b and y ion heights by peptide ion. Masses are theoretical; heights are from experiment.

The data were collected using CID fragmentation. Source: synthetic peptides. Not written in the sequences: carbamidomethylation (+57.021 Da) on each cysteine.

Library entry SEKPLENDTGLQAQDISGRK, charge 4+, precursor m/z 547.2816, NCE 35
217.082 17 b2+
225.798 9 y6+++
280.679 5 y5++
292.163 3 y8+++
342.682 17 b6++
345.177 3 b3+
372.544 5 y10+++
391.551 5 y11+++
399.703 14 b7++
425.233 22 y12+++
437.741 17 y8++
442.230 3 b4+
447.267 5 y4+
457.217 41 b8++
463.576 3 y13+++
501.770 44 y9++
507.741 48 b9++
536.251 11 b10++
555.314 6 b5+
558.312 17 y10++
560.352 3 y5+
582.299 6 y16+++
586.823 84 y11++
592.793 3 b11++
614.650 8 y17+++
637.347 100 y12++
657.348 91 y18+++
675.378 3 y6+
680.671 3 b19+++
684.356 27 b6+
692.341 3 b13++
694.860 53 y13++
700.362 8 y19+++
751.882 50 y14++
798.399 5 b7+
813.884 2 b15++
816.403 3 y15++
913.426 6 b8+
913.942 5 b17++

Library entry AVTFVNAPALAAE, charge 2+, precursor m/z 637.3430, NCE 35
219.098 14 y2+
272.160 2 b3+
290.135 12 y3+
403.219 5 y4+
419.229 6 b4+
518.297 32 b5+
571.309 100 y6+
642.346 4 y7+
703.377 72 b7+
756.389 47 y8+
800.430 2 b8+
855.457 8 y9+
871.467 7 b9+
984.551 34 b10+
1002.525 3 y10+
1055.588 44 b11+
1126.625 24 b12+

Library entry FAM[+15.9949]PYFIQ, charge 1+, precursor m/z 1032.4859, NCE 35
366.148 1 b3+
626.264 12 b5+
667.345 38 y5+
773.333 34 b6+
814.380 9 y6+
885.417 3 y7+
886.417 100 b7+

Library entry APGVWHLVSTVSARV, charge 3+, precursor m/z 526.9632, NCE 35
169.097 3 b2+
173.116 1 y3++
226.119 2 b3+
266.166 3 y5++
274.187 1 y2+
316.690 3 y6++
324.666 3 b6++
325.187 7 b4+
345.224 20 y3+
360.206 5 y7++
381.208 18 b7++
409.740 6 y8++
430.742 81 b8++
432.257 93 y4+
466.282 4 y9++
474.259 13 b9++
511.266 4 b5+
531.325 16 y5+
534.812 3 y10++
574.317 19 b11++
617.833 8 b12++
627.851 34 y11++
632.373 16 y6+
648.325 9 b6+
677.385 5 y12++
705.896 100 y13++
719.405 67 y7+
731.402 4 b14++
754.423 13 y14++
761.409 12 b7+
818.473 12 y8+
860.478 12 b8+
931.557 4 y9+
947.510 4 b9+
1048.557 3 b10+